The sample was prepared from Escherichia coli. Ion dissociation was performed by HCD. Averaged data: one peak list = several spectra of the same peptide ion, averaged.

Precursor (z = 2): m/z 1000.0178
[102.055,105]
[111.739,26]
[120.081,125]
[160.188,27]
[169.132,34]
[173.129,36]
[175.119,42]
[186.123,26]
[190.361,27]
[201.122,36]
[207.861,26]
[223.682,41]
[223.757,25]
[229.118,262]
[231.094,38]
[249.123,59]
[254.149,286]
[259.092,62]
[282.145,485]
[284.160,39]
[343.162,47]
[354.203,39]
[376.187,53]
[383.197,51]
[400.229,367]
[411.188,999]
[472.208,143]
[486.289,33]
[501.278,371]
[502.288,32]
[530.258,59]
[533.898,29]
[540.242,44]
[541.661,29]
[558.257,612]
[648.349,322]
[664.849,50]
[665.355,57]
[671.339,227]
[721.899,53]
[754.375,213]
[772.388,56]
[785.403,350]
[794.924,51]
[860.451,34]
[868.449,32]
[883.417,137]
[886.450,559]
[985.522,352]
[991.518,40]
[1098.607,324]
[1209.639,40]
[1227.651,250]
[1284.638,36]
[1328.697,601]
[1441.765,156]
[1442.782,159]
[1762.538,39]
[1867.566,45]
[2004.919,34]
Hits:
* E[-18.0106]AVEFLTELVTHFTPQR 0.99
Explained intensity: 86%
Cleavages seen: 13 of 16
From protein: Malate synthase A (aceB, P08997)
Position in protein: 28-44
Protein's organism: Escherichia coli
Order not fixed by the main ion series: E1-V3, P15-Q16
Fragment ions: imm E at 102.06, imm F at 120.08, internal-VT-CO at 173.13, y1 at 175.12, internal-VT at 201.12, internal-VE at 229.12, internal-TE at 231.09, internal-FT at 249.12, a3 at 254.15, b3 at 282.15, internal-VEF at 376.19, a4 at 383.20, y3 at 400.23, b4 at 411.19, y4 at 501.28, y4 M+1 at 502.29, a5 at 530.26, b5-H2O at 540.24, b5 at 558.26, y5 at 648.35, y11++ at 664.85, y11++ M+1 at 665.36, b6 at 671.34, b7-H2O at 754.38, b7 at 772.39, y6 at 785.40, y13++ at 794.92, y7-H2O at 868.45, b8-H2O at 883.42, y7 at 886.45, y8 at 985.52, y9 at 1098.61, y10-H2O at 1209.64, y10 at 1227.65, y11 at 1328.70